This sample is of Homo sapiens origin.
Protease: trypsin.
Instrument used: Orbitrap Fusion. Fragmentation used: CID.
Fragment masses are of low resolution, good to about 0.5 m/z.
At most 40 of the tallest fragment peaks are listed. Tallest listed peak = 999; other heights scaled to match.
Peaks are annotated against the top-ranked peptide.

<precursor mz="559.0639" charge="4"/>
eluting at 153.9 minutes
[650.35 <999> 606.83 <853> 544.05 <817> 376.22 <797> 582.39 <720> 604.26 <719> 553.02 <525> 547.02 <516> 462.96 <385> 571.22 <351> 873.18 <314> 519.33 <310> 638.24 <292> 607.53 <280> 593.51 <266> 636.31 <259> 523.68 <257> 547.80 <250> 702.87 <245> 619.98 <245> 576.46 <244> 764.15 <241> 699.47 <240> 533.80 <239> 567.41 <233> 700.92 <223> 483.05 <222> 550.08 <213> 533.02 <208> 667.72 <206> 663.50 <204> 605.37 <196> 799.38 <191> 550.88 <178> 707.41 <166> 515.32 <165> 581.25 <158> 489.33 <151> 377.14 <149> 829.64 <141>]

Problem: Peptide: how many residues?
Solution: 17 residues in total.

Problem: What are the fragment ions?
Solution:
y1+: 376.22
y1+ iso1: 377.14
y2+: 489.33
b8++: 515.32
y8++: 567.41
b4+: 604.26
b4+ iso1: 605.37
b10++: 607.53
y3+: 636.31
y10++: 667.72
b12++: 699.47
y11++: 702.87
y4+: 707.41
b13++: 764.15
b14++: 799.38
b15++: 873.18

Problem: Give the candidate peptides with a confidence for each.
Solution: (tmt)-GPGYPQAEALLAEAM(ox)LK(tmt) (prob. 0.99)

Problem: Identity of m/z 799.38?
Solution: m/z 799.38 is identified as b14++, representing the first 14 residues (GPGYPQAEALLAEA), charge 2+.

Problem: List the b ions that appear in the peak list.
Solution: b4, b8, b10, b12, b13, b14 and b15.

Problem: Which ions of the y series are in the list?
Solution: y1, y2, y3, y4, y8, y10 and y11.